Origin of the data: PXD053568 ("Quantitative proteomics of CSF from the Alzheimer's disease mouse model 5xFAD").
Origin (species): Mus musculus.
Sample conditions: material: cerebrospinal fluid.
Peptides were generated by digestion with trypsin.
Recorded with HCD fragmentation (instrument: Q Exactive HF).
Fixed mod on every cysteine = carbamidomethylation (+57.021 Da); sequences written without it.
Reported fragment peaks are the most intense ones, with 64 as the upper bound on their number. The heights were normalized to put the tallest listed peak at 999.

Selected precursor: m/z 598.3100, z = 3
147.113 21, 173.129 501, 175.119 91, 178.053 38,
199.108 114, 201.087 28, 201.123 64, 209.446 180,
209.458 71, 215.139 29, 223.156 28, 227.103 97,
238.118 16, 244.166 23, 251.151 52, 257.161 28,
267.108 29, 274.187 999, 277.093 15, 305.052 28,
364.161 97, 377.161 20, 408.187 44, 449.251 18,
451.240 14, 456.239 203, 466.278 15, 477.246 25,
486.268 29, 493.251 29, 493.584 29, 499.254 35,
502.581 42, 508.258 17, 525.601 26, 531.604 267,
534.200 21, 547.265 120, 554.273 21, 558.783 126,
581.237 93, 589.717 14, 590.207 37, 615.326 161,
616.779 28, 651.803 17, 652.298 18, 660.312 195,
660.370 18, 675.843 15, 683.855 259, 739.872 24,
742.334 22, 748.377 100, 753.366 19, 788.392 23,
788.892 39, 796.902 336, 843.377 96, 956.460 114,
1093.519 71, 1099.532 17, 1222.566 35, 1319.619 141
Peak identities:
mz,ion
173.129,a2
175.119,y1
199.108,int. PE-CO
201.123,b2
215.139,int. LT
223.156,int. HL-CO
227.103,int. PE
251.151,int. HL
257.161,y2-NH3
267.108,int. EH
274.187,y2
364.161,int. PEH
451.240,y7++
477.246,int. IPEH
486.268,y4
499.254,y8-H2O++
508.258,y8++
531.604,y13+++
558.783,y9++
615.326,y10++
683.855,y11++
748.377,y12++
788.392,y13-NH3++
788.892,y13-NH3++ iso1
796.902,y13++
1099.532,y9-NH3
Sequence: SIPEHLTNCVRPDVR
Est. probability: 0.99
Mods: only the fixed ones
Formula: C75H125N25O24S
Monoisotopic mass: 1791.9050 Da
Precursor error: +1.8 ppm
Matched intensity: 65%
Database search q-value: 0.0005
From protein: Autotaxin (Enpp2, Q9R1E6)
Position in protein: 643-657
Taxon: Mus musculus
Specificity: one end was not made by the enzyme